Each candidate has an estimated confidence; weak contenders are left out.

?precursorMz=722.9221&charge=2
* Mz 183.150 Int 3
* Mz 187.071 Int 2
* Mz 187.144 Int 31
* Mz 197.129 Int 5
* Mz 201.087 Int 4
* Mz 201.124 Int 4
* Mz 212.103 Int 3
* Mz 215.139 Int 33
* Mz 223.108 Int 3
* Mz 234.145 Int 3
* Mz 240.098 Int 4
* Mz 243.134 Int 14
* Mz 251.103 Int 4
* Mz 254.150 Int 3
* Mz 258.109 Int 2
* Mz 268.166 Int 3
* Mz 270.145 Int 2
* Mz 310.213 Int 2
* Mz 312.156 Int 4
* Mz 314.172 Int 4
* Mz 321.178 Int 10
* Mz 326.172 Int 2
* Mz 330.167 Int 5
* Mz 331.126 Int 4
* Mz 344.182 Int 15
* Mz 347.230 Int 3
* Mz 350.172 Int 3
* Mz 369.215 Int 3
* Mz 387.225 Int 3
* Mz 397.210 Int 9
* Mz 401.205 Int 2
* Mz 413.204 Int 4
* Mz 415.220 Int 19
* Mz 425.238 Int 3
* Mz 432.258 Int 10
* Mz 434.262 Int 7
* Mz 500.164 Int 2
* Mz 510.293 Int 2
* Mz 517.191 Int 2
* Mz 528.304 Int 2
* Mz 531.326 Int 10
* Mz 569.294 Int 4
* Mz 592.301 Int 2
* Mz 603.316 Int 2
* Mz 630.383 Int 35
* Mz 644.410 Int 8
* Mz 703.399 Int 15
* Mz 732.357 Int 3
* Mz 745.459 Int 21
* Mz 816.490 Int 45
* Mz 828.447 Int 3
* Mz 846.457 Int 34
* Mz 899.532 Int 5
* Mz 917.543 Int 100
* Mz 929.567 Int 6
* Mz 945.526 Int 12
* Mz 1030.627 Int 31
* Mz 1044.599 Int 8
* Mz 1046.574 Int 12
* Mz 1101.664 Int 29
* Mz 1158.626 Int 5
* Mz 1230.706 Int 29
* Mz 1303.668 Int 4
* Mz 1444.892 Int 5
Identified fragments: a(2) = 187.144; b(2)-H2O = 197.129; int EA = 201.087; int TV = 201.124; b(2) = 215.139; int LE = 243.134; int LEA = 314.172; b(3)-H2O = 326.172; b(3) = 344.182; a(4) = 387.225; b(4)-H2O = 397.210; b(4) = 415.220; y(4) = 432.258; b(5)-H2O = 510.293; b(5) = 528.304; y(5) = 531.326; y(6) = 644.410; y(7) = 745.459; y(8) = 816.490; y(9)-H2O = 899.532; y(9) = 917.543; y(10) = 1030.627; y(11) = 1101.664; y(12) = 1230.706
Potential peptides:
1. TLEAITATLVGTVR - very strong, 99%
Modified residues: none
Molecular formula: C63H113N17O21
Theoretical neutral mass: 1443.8297 Da
Precursor error: -0.0 ppm
Explained intensity: 65%
Bonds covered: 9 of 13
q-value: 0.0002
Taxon: Saccharomyces cerevisiae
Measured neutral mass: 1443.830 Da
Residues whose order the peaks leave open: T1-L2, G11-R14

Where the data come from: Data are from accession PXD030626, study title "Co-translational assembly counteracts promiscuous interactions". The analysed material came from Saccharomyces cerevisiae. Recorded for this sample: material: affinity pull-down eluate. Enzyme used for proteolysis: trypsin. Instrument of acquisition: Orbitrap Fusion Lumos. Fragments with a clear isotope pattern were recalculated as singly charged ions.